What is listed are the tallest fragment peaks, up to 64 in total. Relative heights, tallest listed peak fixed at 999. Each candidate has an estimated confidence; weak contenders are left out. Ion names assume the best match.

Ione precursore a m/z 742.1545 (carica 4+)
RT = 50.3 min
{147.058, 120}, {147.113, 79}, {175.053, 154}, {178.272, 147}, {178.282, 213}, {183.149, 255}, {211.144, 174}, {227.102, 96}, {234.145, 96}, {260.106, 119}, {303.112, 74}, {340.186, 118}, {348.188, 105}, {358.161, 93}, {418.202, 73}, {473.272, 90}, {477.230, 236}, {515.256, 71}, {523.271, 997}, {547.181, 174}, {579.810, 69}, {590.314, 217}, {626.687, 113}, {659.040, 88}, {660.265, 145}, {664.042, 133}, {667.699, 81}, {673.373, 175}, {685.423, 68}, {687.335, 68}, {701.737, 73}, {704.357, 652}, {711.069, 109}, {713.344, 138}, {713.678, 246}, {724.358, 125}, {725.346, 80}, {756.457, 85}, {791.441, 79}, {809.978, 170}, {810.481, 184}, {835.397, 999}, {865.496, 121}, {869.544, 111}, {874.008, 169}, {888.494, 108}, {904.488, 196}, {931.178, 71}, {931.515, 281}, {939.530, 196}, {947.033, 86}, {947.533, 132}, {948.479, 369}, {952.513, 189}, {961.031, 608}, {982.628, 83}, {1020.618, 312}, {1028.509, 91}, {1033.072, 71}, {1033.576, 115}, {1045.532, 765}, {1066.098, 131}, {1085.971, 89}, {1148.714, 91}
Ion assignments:
y1	147.113
y2	234.145
y3	348.188
y4	477.230
y5	590.314
y6	704.357
y7	835.397
y7++	418.202
y8	948.479
y9	1045.532
y9++	523.271
y10++	579.810
y18++	1033.072
y23+++	888.494
y24+++	931.178
b1	175.053
b2	303.112
b4	547.181
b5	660.265
b13++	791.441
b15++	904.488
b16++	961.031
b17+++	673.373
b18++	1066.098
b18+++	711.069
y6-NH3	687.335
y9-NH3	1028.509
b16-NH3++	952.513
a1	147.058
int(PI-CO)	183.149
int(PI)	211.144
int(PE)	227.102
int(PEL)	340.186
int(DEL)	358.161
y18++ 13C	1033.576
Possible identities: {"[Carbamyl]-MQDELLKPISRKVPELPLMNLENSK": 0.90}
Chemical formula: C129H221N35O40S2; Precursor error: +3.8 ppm; Bonds covered: 16 of 24; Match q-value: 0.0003; Protein's organism: Homo sapiens; Residues the ladder does not order: D3-E4, L6-K7, P8-V13, P14-E15

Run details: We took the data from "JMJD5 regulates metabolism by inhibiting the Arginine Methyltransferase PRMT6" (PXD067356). Species in the dataset: Homo sapiens and Mus musculus. Sample details: genotype: JMJD5 wild type. Proteins were digested with trypsin. Spectra were recorded on Orbitrap Fusion Lumos using HCD fragmentation.